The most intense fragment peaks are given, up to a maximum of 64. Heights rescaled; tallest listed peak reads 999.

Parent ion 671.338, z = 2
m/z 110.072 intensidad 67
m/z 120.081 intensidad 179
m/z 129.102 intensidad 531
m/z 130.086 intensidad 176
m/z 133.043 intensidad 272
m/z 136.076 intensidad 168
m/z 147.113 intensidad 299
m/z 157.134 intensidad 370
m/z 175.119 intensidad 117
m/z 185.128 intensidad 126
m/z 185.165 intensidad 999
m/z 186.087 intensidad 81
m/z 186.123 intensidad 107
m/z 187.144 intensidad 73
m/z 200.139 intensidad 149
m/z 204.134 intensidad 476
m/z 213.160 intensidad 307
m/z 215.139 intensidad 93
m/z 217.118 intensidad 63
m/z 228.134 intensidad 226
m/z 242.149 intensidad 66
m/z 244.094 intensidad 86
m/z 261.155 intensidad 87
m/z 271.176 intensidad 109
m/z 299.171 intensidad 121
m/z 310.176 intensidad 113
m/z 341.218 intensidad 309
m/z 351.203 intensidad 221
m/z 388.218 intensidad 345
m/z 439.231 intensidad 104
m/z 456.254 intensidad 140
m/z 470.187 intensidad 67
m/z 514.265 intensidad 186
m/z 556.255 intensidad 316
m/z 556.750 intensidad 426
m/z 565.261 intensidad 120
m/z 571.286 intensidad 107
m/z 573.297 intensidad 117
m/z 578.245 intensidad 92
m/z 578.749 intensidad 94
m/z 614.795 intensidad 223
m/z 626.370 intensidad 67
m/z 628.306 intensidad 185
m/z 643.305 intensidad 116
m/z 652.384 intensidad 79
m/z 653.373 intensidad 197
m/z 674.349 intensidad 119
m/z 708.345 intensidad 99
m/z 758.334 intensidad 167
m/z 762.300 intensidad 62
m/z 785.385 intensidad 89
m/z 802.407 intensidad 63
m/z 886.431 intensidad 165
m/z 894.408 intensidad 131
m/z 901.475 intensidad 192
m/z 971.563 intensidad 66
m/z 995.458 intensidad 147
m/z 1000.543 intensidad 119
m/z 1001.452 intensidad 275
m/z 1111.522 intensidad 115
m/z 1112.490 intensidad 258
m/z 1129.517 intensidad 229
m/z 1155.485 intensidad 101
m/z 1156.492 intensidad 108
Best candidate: LVQDKDEYFGK [almost certain]
Modified residues: none; Formula: C61H92N14O20; Theoretical neutral mass: 1340.6612 Da; Explained intensity: 59%; Backbone bonds with an ion: 10 of 10; From protein: Apolipophorin (GEV33_014302, A0A8J6LD42); Observed mass: 1340.661 Da; Stretches of unproven order: none
Fragment annotation:
imm(F)	120.081
y1-H2O+	129.102
y1-NH3+	130.086
imm(Y)	136.076
y1+	147.113
a2+	185.165
y2-H2O+	186.123
int VQ-CO	200.139
y2+	204.134
b2+	213.160
int VQ	228.134
int QD	244.094
b3+	341.218
y3+	351.203
y4+	514.265
y9-H2O++	556.255
y9-NH3++	556.750
y9++	565.261
y10++	614.795
y5+	643.305
y6+	758.334
y7+	886.431
y8+	1001.452
y9-NH3+	1112.490
y9+	1129.517
Another precursor seems to contribute: ALC[+57.0215]TGEHGFGYK, charge 2, m/z 670.31; its peaks: b2+ 185.128, y2+ 310.176, y5+ 571.286, y6+ 708.345, y8+ 894.408, y9+ 995.458, y10+ 1155.485

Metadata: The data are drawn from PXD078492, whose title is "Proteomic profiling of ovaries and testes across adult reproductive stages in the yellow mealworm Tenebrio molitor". Organism: Tenebrio molitor. Sample conditions: material: ovary; time: 1 days post-eclosion. Digestion: trypsin. The fragmentation method was HCD, and the measurements were made on Q Exactive HF.